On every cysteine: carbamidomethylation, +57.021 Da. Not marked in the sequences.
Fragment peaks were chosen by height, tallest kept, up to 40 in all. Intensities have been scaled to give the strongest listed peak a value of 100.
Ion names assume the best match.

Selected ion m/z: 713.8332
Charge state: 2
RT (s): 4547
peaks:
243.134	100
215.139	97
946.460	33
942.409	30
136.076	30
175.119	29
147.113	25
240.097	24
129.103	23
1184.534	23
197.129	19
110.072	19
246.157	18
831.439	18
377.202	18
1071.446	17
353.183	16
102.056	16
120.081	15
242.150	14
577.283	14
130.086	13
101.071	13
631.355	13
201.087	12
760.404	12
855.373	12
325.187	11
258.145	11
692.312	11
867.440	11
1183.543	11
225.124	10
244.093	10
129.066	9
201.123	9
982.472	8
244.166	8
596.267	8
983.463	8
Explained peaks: y1 = 147.11, y3 = 377.20, y5 = 577.28, y6 = 692.31, y7 = 855.37, y8 = 942.41, y9 = 1071.45, y10 = 1184.53, b2 = 243.13, y1-H2O = 129.10, y1-NH3 = 130.09, y2-H2O = 258.15, b2-H2O = 225.12, a2 = 215.14, internal AE = 201.09, imm E = 102.06, imm Y = 136.08
Candidates, best first: {"LELESYDAETEK": "99%"}
Chemical formula: C61H95N13O26; Calculated monoisotopic mass: 1425.6511 Da; Precursor mass error: +0.5 ppm; Cleavages seen: 8 of 11; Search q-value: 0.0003; Source protein: Ribosomal RNA-processing protein 42 (exos-7, G5EDS8)

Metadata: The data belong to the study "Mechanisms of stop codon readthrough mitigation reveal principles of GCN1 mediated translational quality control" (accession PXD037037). The study covers Caenorhabditis elegans and Homo sapiens. Proteolysis: trypsin. Fragment spectra were generated by HCD and measured on Q Exactive HF.